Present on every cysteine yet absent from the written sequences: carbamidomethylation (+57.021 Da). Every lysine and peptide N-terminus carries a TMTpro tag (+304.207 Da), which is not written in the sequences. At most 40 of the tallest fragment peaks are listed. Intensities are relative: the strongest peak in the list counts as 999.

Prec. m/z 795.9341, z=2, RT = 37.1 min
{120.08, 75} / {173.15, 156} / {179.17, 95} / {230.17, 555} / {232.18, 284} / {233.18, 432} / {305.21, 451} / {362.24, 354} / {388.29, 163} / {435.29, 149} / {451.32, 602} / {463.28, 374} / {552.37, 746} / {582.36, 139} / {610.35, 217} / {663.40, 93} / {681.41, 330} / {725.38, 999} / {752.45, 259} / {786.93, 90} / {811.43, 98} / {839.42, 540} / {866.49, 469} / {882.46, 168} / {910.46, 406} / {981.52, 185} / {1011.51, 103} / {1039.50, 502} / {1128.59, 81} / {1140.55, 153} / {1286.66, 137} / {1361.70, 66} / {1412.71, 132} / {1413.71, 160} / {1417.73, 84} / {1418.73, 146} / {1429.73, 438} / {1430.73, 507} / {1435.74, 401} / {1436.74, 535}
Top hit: GTFDNAETK
Estimated confidence: secure, 99%
Modified residues: only the fixed ones
Error: -0.6 ppm
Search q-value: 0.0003
Protein match: Cytoplasmic dynein 1 heavy chain 1 (DYNC1H1, Q14204)
Position in protein: 1091-1099
Taxon: Homo sapiens
Precursor neutral mass: 1589.854 Da
Ions assigned:
{120.08, 75} Imm-F / {173.15, 156} ? / {179.17, 95} ? / {230.17, 555} ? / {232.18, 284} ? / {233.18, 432} ? / {305.21, 451} whole tag / {362.24, 354} b1 / {388.29, 163} ? / {435.29, 149} a2 / {451.32, 602} y1 / {463.28, 374} b2 / {552.37, 746} y2 / {582.36, 139} a3 / {610.35, 217} b3 / {663.40, 93} y3-H2O / {681.41, 330} y3 / {725.38, 999} b4 / {752.45, 259} y4 / {786.93, 90} prec-H2O++ / {811.43, 98} a5 / {839.42, 540} b5 / {866.49, 469} y5 / {882.46, 168} a6 / {910.46, 406} b6 / {981.52, 185} y6 / {1011.51, 103} a7 / {1039.50, 502} b7 / {1128.59, 81} y7 / {1140.55, 153} b8 / {1286.66, 137} ? / {1361.70, 66} ? / {1412.71, 132} ? / {1413.71, 160} ? / {1417.73, 84} ? / {1418.73, 146} ? / {1429.73, 438} ? / {1430.73, 507} ? / {1435.74, 401} ? / {1436.74, 535} ?

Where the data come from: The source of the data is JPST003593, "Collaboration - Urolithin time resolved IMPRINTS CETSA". The sample was prepared from Homo sapiens. Proteins were proteolysed with trypsin. The instrument was Q Exactive, and the fragmentation method was HCD.